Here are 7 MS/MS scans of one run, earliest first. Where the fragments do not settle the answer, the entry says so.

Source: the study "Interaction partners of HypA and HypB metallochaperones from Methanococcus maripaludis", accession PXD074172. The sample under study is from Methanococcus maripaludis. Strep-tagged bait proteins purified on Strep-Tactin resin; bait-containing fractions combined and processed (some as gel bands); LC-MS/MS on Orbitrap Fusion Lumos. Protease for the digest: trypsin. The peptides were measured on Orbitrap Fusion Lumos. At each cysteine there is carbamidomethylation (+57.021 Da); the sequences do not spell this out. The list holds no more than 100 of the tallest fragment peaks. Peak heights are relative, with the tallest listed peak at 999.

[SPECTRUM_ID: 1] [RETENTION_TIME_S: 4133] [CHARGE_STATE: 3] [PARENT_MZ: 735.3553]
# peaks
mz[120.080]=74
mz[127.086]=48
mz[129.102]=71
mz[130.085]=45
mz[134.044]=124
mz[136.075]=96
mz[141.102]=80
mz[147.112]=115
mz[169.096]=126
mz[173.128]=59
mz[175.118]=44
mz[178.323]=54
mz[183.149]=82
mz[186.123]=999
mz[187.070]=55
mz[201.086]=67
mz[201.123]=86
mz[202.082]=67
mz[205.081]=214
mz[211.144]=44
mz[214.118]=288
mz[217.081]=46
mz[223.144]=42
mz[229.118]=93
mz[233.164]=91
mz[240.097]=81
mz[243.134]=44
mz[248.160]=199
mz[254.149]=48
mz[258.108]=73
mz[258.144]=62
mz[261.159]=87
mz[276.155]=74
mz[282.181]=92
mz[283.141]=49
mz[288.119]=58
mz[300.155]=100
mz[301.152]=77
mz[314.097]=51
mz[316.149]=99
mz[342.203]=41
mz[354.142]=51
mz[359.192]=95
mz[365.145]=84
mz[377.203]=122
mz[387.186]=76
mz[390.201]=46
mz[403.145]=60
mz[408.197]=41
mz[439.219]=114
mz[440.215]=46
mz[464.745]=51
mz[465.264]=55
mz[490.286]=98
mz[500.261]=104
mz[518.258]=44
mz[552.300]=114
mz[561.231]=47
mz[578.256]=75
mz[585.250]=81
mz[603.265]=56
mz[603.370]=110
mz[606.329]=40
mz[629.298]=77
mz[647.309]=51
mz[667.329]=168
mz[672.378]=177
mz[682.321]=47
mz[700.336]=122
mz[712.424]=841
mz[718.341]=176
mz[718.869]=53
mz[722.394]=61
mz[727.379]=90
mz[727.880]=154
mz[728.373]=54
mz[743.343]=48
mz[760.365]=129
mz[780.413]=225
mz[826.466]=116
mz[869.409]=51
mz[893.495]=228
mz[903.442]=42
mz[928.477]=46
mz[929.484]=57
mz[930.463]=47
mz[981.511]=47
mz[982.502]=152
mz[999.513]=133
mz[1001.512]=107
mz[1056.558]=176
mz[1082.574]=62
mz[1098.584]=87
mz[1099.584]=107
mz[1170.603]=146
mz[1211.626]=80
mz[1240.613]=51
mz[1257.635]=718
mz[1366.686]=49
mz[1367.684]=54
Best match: EAVVM(ox)TAPIAVLDSEASLDAAD
ID confidence: 0.90
Modifications: oxidation on M5; Chemical formula: C93H154N22O37S; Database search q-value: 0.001
Ion assignments:
ion	m/z
y2	205.081
b7	718.341
b10	999.513
y1	134.044
b7-H2O	700.336
b11 13C	1099.584
b3	300.155
b11	1098.584
b6-H2O	629.298
y3-H2O	258.108
b2	201.086
y2-H2O	187.070
b6	647.309
b10-H2O	981.511
b9	928.477

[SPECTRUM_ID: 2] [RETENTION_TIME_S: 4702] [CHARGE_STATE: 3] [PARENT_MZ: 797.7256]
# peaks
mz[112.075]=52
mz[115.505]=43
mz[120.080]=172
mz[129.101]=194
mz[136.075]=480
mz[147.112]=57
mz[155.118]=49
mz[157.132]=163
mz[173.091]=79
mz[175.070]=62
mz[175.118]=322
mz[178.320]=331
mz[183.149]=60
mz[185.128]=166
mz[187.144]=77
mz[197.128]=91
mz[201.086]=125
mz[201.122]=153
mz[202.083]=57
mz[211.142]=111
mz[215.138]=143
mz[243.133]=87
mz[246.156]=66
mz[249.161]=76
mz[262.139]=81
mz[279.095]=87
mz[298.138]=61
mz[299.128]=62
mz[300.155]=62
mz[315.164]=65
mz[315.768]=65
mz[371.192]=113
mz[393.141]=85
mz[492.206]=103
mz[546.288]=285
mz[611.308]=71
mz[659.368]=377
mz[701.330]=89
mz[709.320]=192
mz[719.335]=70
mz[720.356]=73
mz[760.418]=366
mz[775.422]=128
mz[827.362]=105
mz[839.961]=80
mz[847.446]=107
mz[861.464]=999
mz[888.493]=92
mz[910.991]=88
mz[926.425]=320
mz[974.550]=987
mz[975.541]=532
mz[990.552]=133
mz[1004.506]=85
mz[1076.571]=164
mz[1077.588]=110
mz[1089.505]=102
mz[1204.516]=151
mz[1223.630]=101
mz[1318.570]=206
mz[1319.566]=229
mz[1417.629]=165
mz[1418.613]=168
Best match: KEEYGYGVYDNVITTLE(me)VER
ID confidence: 0.45
Alternatives: KEEYGYGVYDNVITTLEVE(me)R (0.45)
Protein: H(2)/formate:CoB-CoM heterodisulfide,ferredoxin reductase subunit A (hdrA, Q6LWL2); Organism: Methanococcus maripaludis
Ion assignments for the leading candidate:
ion	m/z
y7	861.464
y8	974.550
imm. Y	136.075
y5	659.368
y6	760.418
y1	175.118
b8	926.425
y4	546.288
b11 13C	1319.566
b11	1318.570
b12^2	709.320
b12	1417.629
b10	1204.516
IT internal	215.138
b7	827.362
VYDN internal	492.206
b9	1089.505
IT-H2O internal	197.128
E(me)V internal	243.133
YDN internal	393.141
IT-CO internal	187.144

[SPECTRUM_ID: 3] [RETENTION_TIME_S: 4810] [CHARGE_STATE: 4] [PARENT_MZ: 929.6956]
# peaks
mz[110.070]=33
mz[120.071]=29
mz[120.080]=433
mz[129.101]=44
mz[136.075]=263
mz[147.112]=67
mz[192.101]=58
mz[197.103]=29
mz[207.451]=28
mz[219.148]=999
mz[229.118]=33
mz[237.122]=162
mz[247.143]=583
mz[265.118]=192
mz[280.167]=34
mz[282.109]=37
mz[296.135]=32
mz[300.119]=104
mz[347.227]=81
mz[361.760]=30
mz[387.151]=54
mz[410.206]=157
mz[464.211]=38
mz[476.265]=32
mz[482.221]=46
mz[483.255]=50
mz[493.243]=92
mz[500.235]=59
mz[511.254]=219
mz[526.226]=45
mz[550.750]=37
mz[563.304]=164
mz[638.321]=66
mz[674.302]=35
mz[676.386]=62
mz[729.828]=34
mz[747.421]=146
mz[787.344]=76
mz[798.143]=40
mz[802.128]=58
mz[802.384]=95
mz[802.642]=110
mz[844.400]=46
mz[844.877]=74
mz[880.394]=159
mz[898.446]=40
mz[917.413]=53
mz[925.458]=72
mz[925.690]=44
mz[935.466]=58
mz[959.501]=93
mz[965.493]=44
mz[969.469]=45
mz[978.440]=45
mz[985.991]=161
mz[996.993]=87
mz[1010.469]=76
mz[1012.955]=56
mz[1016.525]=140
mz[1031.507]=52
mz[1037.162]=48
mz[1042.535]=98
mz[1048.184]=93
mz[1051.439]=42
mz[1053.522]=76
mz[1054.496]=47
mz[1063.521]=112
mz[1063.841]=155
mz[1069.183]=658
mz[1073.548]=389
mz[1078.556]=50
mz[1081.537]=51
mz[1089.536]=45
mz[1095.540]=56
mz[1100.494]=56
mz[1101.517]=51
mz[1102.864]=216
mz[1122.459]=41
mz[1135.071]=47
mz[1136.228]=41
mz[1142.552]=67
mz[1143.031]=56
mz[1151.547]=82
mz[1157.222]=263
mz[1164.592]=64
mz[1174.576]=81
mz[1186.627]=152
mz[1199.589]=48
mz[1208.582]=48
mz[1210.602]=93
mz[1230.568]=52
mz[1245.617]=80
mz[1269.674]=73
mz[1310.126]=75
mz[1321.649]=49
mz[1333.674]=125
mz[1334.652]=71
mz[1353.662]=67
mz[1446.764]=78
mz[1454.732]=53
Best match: unknown

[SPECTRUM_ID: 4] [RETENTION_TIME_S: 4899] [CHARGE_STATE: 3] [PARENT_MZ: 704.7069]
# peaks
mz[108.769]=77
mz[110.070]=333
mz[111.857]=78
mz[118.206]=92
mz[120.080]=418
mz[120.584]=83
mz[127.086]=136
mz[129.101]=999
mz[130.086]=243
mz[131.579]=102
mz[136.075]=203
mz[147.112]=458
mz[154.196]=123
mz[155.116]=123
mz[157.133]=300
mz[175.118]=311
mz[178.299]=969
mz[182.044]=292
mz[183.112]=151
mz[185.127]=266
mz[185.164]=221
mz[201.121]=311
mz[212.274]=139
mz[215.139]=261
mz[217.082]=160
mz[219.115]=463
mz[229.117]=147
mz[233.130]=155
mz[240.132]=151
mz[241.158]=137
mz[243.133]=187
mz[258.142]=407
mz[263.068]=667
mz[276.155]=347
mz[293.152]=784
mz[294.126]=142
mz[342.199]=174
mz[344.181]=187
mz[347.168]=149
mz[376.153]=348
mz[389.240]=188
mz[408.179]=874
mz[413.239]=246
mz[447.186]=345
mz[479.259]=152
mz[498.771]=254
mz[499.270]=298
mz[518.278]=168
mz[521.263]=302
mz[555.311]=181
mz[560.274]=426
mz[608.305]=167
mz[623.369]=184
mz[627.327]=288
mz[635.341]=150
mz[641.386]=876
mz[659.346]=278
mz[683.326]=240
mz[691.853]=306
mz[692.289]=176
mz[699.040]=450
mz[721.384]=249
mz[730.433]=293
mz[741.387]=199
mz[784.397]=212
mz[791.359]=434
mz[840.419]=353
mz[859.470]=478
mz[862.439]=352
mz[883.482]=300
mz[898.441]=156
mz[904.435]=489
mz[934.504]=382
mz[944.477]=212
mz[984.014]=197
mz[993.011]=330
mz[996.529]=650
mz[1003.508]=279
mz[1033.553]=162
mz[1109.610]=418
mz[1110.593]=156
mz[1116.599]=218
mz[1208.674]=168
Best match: KW(diox)TDEVLVLHEVLEIEK
ID confidence: 0.90
Modifications: dioxidation on W2; Chemical formula: C96H154N22O31; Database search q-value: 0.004
Ion assignments:
ion	m/z
y1-H2O	129.101
y8	996.529
b7	904.435
y7	859.470
y1	147.112
precursor-NH3^3	699.040
b6	791.359
y9	1109.610
y2-H2O	258.142
b14^2	862.439
y2	276.155
imm. H	110.070
b11^2	691.853
y15^2	883.482
y8^2 13C	499.270
y6	730.433
b10^2	627.327
b8	1003.508
y8^2	498.771
y1-NH3	130.086
b11-NH3^2	683.326
b9	1116.599
b12^2	741.387
y16-NH3^2	984.014
y3	389.240
y9^2	555.311
b5	692.289
EVL internal	342.199
y4	518.278
y10	1208.674
VLHE internal	479.259
b2	347.168

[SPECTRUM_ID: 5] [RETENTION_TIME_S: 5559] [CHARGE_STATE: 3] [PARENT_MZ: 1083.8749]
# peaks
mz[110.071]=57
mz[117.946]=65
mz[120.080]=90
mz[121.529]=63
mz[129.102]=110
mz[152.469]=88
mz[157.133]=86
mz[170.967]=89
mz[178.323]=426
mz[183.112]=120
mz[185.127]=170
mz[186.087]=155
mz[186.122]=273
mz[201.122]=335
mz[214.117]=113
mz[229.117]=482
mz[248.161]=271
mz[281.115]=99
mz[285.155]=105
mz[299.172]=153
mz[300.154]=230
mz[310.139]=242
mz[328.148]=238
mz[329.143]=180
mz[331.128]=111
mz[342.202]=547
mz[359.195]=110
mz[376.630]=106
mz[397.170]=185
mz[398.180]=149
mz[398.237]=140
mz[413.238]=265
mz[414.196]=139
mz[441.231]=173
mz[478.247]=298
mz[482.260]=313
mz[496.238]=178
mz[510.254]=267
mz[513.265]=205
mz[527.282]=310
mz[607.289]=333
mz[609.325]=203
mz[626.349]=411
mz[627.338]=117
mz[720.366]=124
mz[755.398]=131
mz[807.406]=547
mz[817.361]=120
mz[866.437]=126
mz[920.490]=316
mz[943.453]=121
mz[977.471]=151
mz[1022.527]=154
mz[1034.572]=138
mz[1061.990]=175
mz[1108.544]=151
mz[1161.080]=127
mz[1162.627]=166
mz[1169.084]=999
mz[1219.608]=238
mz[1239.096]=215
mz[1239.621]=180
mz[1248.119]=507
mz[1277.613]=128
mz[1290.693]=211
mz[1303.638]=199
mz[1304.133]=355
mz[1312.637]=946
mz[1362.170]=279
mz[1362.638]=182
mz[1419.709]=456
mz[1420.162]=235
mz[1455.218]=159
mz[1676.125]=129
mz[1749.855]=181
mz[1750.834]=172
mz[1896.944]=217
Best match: LDIANVEGTPSE(me)IFNDTEKELLSIETETK
ID confidence: 0.80
Alternatives: something unlisted (0.20)
Ion assignments:
ion	m/z
y20^2	1169.084
y23^2	1312.637
y7	807.406
b3	342.202
y22^2	1248.119
b2	229.117
b6	626.349
y23-NH3^2	1304.133
a2	201.122
y5	607.289
y8	920.490
b5	527.282
y4	478.247
y24^2	1362.170
NV-CO internal	186.122
y2	248.161
b5-NH3	510.254
b4	413.238
PSE(me)-H2O internal	310.139
PSE(me) internal	328.148
y21^2	1219.608
DIA internal	300.154
y16	1896.944
y22-H2O^2	1239.096
y11	1290.693
b6-NH3	609.325
y23-H2O^2	1303.638
y15	1749.855
y22-NH3^2	1239.621
PSE(me)I internal	441.231
IA internal	185.127
y10	1162.627
AN internal	186.087
IAN internal	299.172
IANV internal	398.237
DIAN internal	414.196
b7	755.398
y15-H2O^2	866.437
y6	720.366
NV internal	214.117
y1-H2O	129.102
y3-H2O	359.195
ANV internal	285.155
imm. F	120.080
IA-CO internal	157.133

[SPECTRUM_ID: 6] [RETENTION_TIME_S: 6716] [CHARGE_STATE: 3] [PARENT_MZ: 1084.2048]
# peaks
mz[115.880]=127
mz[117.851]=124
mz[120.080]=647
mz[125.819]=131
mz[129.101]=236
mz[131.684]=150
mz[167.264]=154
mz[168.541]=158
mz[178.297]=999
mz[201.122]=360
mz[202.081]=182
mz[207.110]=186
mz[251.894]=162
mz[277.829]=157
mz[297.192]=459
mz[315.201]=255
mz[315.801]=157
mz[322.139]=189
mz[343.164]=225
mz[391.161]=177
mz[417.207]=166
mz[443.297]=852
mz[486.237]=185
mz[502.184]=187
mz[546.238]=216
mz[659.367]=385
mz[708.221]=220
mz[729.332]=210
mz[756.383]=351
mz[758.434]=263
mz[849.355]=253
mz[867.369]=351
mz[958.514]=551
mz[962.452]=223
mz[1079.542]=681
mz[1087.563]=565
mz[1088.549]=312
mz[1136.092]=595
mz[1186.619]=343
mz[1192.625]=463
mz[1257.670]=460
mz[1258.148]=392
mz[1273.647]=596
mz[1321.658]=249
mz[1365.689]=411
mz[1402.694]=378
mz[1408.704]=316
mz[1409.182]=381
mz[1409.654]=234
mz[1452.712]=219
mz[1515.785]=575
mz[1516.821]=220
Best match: LSFSSSEEIISNVENVLESVEGE(me)VSEPAKK
ID confidence: 0.85
Alternatives: something unlisted (0.15)
Modifications: methylation on E23; Chemical formula: C140H228N34O54; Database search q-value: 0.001
Ion assignments:
ion	m/z
y4	443.297
y20^2	1079.542
imm. F	120.080
y12	1273.647
y21^2	1136.092
y14	1515.785
y10	1087.563
y9	958.514
y22^2	1192.625
PAK internal	297.192
y6	659.367
y13	1402.694
b2	201.122
b8	867.369
y11	1186.619
y26^2	1408.704
y7	758.434
b8-H2O	849.355
y24^2	1321.658
y1-H2O	129.101
b9-H2O	962.452
SFS internal	322.139
SN internal	202.081
b4-H2O	417.207

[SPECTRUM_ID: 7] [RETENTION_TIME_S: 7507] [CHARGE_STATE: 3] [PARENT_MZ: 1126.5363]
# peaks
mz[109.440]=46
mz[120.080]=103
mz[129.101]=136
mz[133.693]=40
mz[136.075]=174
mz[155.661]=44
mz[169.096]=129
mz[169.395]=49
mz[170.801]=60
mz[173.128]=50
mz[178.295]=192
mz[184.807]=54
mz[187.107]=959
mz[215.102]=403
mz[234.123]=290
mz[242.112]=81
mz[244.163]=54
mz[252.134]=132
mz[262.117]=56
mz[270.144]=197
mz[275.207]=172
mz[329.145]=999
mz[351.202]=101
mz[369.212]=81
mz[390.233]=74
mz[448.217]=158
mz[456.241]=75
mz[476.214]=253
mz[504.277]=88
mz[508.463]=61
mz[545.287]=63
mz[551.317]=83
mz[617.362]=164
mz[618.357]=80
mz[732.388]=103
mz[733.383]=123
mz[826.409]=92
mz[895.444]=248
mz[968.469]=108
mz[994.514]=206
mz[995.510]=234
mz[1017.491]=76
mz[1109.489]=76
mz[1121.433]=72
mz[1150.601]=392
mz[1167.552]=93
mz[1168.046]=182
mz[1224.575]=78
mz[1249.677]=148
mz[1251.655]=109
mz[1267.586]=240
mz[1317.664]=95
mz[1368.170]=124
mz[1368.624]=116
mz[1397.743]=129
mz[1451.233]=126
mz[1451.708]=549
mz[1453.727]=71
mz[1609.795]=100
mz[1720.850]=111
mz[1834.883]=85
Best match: DVNFPATVSIN(deam)AQGQDCYFVGVVYDLNDKK
ID confidence: 0.30
Alternatives: DVNFPATVSINAQ(deam)GQDCYFVGVVYDLNDKK (0.30); DVNFPATVSINAQGQ(deam)DCYFVGVVYDLNDKK (0.30)
Ion assignments for the leading candidate:
ion	m/z
b3	329.145
a2	187.107
y26^2	1451.708
b2	215.102
y10	1150.601
NF-CO internal	234.123
b4	476.214
y7	895.444
y22^2	1267.586
y8 13C	995.510
y8	994.514
PAT internal	270.144
y20^2 13C	1168.046
imm. Y	136.075
y2	275.207
y5	617.362
a4	448.217
y11	1249.677
y1-H2O	129.101
PAT-H2O internal	252.134
PA internal	169.096
y6	732.388
imm. F	120.080
y20^2	1167.552
b8-H2O	826.409
y4	504.277
y15	1834.883
PATV internal	369.212
PATVS internal	456.241
y3	390.233
NF internal	262.117